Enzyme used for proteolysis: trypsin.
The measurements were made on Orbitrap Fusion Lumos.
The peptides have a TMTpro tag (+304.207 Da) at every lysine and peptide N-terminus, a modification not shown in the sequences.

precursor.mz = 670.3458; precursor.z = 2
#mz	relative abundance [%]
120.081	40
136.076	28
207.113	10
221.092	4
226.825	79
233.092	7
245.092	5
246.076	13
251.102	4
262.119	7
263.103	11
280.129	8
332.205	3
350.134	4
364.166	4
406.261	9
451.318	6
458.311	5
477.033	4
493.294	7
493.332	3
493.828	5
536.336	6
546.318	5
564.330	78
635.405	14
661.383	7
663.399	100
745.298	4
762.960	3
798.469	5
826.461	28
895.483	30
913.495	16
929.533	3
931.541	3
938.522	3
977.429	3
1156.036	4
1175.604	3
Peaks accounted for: 280.129 is y2 +NF; 406.261 is b1 +T; 493.294 is b2 +S; 564.330 is b3 +A; 663.399 is b4 +V; 826.461 is b5 +Y; 913.495 is b6 +S; 262.119 is y2-H2O; 263.103 is y2-NH3; 546.318 is b3-H2O; 895.483 is b6-H2O; 536.336 is a3; 635.405 is a4; 798.469 is a5; 233.092 is int YS-H2O; 251.102 is int YS; 120.081 is immonium F; 136.076 is immonium Y
Best hit: TSAVYSFNF [0.99]
PTMs: only the fixed ones
Molecular formula: C57[13C]7H91N11[15N]2O18
Precursor error: -0.8 ppm
Explained intensity: 69%
Cleavages seen: 7 of 8
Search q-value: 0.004
Organism: Bdellovibrio bacteriovorus
Cleavage: one end was not made by the enzyme